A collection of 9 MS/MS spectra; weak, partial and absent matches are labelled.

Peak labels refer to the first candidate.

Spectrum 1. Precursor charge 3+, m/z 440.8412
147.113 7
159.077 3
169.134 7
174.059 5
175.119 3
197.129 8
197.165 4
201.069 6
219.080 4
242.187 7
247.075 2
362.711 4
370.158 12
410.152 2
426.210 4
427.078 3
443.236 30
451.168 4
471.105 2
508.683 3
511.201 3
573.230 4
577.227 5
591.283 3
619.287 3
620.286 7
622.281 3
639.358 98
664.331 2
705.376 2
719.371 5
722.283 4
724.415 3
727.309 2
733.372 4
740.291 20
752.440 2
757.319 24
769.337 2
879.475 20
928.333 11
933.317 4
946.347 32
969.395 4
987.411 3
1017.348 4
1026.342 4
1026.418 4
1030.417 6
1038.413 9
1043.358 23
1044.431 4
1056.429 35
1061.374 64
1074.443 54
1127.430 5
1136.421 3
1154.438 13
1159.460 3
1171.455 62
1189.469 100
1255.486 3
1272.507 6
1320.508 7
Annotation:
m/z 147.113: y1 +K
m/z 719.371: y6
m/z 987.411: y8 +TE[+37.9469]
m/z 1074.443: y9 +S
m/z 1189.469: y10 +D
m/z 247.075: b2 +MD
m/z 969.395: y8-H2O
m/z 1056.429: y9-H2O
m/z 1171.455: y10-H2O
m/z 219.080: a2
m/z 1320.508: parent
m/z 471.105: int(DSTE[+37.9469])
Sequence: MDSTEPPYSQK with a calcium ion in place of two protons (+37.947 Da); the site is not settled [0.85]

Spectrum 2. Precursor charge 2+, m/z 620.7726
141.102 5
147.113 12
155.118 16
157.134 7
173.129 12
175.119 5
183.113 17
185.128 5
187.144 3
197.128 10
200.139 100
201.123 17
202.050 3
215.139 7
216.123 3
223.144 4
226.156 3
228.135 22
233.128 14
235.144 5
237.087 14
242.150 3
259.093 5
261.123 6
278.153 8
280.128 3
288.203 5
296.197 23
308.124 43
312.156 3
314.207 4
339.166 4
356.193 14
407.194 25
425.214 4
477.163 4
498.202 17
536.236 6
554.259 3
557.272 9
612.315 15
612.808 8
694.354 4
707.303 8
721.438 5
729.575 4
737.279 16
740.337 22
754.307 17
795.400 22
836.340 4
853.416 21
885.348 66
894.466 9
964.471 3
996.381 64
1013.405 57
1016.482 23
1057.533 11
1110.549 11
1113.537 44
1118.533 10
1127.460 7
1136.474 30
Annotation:
m/z 147.113: y1 +K
m/z 278.153: y2 +M
m/z 407.194: y3 +E
m/z 536.236: y4 +E
m/z 754.307: y5 +W[+31.9898]
m/z 885.348: y6 +M
m/z 1013.405: y7 +Q
m/z 228.135: b2 +NL
m/z 356.193: b3 +Q
m/z 261.123: y2-NH3
m/z 737.279: y5-NH3
m/z 996.381: y7-NH3
m/z 498.202: y7-H2O 2+
m/z 339.166: b3-NH3
m/z 200.139: a2
m/z 242.150: int(LQ)
m/z 259.093: int(EE)
m/z 477.163: int(W[+31.9898]EE)
Sequence: NLQMW[+31.9898]EEMK [0.90]

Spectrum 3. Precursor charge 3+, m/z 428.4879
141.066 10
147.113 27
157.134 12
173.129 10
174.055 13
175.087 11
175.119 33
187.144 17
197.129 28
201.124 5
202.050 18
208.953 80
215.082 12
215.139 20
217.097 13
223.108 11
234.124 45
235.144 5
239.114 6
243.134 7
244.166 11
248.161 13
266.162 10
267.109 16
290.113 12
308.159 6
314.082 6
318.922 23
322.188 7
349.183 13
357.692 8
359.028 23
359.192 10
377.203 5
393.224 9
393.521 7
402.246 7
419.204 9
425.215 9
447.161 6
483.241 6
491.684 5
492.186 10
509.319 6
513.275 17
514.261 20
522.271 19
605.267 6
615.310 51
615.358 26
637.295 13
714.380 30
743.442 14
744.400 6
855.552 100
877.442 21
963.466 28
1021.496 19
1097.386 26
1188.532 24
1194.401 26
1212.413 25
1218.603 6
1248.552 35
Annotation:
m/z 175.119: y1 +R
m/z 425.215: y3 +YS
m/z 491.684: y8 2+
m/z 1097.386: y9 +D
m/z 1212.413: y10 +D
m/z 447.161: y7-H2O 2+
m/z 1194.401: y10-H2O
Sequence: ADDADEFGYSR, carrying a calcium ion in place of two protons (+37.947 Da) at an undetermined site [0.40]

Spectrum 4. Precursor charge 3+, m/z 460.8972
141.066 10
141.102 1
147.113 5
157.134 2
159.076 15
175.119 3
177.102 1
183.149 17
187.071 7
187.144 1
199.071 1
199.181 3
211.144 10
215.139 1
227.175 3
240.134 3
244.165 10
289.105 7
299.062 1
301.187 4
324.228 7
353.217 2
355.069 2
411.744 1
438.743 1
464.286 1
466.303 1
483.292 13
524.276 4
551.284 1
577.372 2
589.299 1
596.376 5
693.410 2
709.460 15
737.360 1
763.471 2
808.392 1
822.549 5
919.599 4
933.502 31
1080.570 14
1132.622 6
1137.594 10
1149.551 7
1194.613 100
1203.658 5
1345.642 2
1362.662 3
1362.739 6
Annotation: no assignments
Sequence: no confident match

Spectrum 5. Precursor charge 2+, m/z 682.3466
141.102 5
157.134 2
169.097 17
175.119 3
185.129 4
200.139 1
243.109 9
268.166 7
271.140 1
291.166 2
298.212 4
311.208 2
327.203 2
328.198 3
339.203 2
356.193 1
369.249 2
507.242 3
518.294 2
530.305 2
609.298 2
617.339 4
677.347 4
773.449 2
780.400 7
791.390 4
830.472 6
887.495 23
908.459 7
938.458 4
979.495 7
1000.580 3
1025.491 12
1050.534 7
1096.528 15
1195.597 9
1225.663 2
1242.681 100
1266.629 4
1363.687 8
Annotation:
m/z 291.166: y3 +GSK
m/z 507.242: y5 +SE
m/z 677.347: y7 +GL
m/z 791.390: y8 +N
m/z 938.458: y9 +F
m/z 1025.491: y10 +S
m/z 1096.528: y11 +A
m/z 1195.597: y12 +V
m/z 1266.629: y13 +A
m/z 169.097: b2 +PA
m/z 268.166: b3 +V
m/z 339.203: b4 +A
m/z 141.102: a2
m/z 311.208: a4
m/z 1363.687: parent
Sequence: PAVASFNGLSEGSK [0.99]

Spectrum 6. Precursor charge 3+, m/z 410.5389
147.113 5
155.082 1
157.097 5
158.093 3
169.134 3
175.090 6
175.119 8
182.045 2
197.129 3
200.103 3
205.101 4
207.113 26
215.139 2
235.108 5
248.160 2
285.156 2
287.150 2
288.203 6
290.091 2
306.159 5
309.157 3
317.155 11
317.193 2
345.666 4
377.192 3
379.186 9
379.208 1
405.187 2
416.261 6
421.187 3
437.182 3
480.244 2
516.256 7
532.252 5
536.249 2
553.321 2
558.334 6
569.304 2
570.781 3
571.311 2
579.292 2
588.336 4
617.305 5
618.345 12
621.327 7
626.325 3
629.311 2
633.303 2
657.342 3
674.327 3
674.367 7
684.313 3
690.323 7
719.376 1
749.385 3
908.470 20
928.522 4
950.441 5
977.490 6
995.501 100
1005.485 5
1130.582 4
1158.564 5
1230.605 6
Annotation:
m/z 175.119: y1 +R
m/z 674.367: y7
m/z 908.470: y9 +SF
m/z 995.501: y10 +S
m/z 1158.564: y11 +Y
m/z 235.108: b2 +AY
m/z 158.093: y1-NH3
m/z 657.342: y7-NH3
m/z 977.490: y10-H2O
m/z 570.781: y11-H2O 2+
m/z 950.441: b10-H2O
m/z 207.113: a2
Sequence: AYSSFGGGR[+28.0313]GSR [0.35]

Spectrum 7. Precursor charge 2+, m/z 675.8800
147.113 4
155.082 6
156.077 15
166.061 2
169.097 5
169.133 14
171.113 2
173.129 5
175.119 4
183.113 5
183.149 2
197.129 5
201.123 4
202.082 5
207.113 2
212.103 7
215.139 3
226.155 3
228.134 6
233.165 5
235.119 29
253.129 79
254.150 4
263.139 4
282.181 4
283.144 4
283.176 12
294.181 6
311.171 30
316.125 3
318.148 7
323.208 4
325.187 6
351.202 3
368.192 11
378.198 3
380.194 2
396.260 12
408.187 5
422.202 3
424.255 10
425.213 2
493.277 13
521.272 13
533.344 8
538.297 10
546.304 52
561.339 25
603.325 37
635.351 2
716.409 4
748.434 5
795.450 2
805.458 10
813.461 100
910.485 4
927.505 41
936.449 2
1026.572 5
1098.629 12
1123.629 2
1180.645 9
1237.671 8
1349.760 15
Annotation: no assignments
Sequence: unknown

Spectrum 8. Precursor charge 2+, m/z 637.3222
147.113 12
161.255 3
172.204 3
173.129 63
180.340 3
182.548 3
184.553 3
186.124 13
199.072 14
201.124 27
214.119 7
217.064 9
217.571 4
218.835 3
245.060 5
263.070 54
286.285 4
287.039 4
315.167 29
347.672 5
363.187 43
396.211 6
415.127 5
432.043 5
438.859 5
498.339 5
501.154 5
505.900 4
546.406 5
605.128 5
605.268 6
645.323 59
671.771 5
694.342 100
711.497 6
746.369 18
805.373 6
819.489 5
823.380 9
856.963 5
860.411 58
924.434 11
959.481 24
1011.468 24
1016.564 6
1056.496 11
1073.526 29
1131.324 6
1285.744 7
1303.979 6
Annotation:
m/z 147.113: y1 +K
m/z 363.187: y3 +SE
m/z 645.323: y6 +PGQ
m/z 746.369: y7 +T
m/z 860.411: y8 +N
m/z 959.481: y9 +V
m/z 1073.526: y10 +N
m/z 201.124: b2 +TV
m/z 315.167: b3 +N
m/z 1056.496: y10-NH3
m/z 173.129: a2
m/z 186.124: int(VN-CO)
m/z 214.119: int(VN)
Sequence: TVNVNTPGQSEK [0.99]

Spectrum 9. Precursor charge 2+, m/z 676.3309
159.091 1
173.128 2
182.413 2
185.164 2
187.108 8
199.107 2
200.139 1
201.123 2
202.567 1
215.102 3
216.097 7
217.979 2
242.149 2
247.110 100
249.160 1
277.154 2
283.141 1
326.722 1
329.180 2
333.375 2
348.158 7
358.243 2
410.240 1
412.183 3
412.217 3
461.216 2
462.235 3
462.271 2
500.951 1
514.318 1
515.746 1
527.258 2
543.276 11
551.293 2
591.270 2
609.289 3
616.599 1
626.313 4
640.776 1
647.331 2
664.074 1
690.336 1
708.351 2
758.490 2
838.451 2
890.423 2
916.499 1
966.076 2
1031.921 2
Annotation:
m/z 247.110: y2 +PM
m/z 348.158: y3 +T
m/z 215.102: b2 +DV
m/z 543.276: b5 +TNL
m/z 412.183: b4-H2O
m/z 626.313: b6-H2O
m/z 187.108: a2
m/z 173.128: int(VT-CO)
m/z 199.107: int(TP)
m/z 201.123: int(VT)
m/z 216.097: int(TN)
m/z 329.180: int(TNL)
Sequence: DVTNLTVGGFTPM [0.75]

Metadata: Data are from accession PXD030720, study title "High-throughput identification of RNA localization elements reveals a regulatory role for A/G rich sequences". Origin (species): Mus musculus. Proteins were digested with trypsin. Instrument: Q Exactive HF. Peaks come from MaxQuant's processed lists, in which most multiply charged fragments are given as 1+.